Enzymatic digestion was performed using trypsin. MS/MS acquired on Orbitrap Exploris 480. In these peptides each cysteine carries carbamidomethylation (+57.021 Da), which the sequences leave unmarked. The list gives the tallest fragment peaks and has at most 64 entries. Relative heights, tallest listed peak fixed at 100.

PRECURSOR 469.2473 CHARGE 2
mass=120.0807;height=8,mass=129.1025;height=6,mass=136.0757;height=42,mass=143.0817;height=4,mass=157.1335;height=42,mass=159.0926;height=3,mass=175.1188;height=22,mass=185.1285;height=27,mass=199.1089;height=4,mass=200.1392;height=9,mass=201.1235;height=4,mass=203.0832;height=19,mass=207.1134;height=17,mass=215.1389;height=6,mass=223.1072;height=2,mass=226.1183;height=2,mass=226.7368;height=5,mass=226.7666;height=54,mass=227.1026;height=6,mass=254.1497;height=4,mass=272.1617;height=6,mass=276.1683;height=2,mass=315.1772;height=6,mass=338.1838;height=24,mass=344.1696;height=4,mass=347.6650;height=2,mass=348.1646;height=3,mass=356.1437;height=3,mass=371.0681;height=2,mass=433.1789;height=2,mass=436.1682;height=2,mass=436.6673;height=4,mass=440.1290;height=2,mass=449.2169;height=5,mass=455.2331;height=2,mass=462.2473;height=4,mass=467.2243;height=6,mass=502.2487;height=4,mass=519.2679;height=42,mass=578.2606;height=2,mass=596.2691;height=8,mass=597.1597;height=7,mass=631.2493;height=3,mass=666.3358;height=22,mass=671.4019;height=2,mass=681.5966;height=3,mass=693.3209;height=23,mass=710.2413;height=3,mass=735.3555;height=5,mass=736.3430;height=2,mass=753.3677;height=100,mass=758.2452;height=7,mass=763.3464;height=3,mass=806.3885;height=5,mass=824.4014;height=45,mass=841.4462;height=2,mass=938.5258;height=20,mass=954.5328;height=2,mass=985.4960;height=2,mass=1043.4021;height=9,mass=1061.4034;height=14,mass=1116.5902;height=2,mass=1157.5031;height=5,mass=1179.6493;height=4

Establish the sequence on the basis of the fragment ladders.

Neutral precursor mass: 936.480 Da, from m/z 469.2473 at charge 2+.

Reading from the C-terminal end, the y series starts at water plus a proton (19.018):
y1 175.1188: +156.1010 = R
y3 462.2473: +287.1285 = a gap that may be M + R, or T + W (this step gives no order)
y4 519.2679: +57.0206 = G
y5 666.3358: +147.0679 = F
y6 753.3677: +87.0319 = S
y7 824.4014: +71.0337 = A
MH+ minus the last y ion: 113.09 = L/I

b series read N-terminus first; origin at a proton (1.007):
b2 185.1285: +184.1212 = a gap that may be A + L/I (this step gives no order)
b3 272.1617: +87.0332 = S

What the steps support is LASFG[gap 287.1285]R; they leave the rest open. Leu and Ile weigh the same, so both are written L.

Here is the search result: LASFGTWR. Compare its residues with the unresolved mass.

287.1285 = TW (calculated 287.127)
The peptide's calculated mass is 936.482 Da.

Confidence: confident, 99%
Fragment ions: {"753.3677": "y6", "824.4014": "y7", "157.1335": "a2", "519.2679": "y4", "185.1285": "b2", "666.3358": "y5", "175.1188": "y1", "120.0807": "Imm-F", "272.1617": "b3", "806.3885": "y7-H2O", "735.3555": "y6-H2O", "462.2473": "y3", "254.1497": "b3-H2O", "344.1696": "y2-NH3", "159.0926": "Imm-W", "736.3430": "y6-NH3"}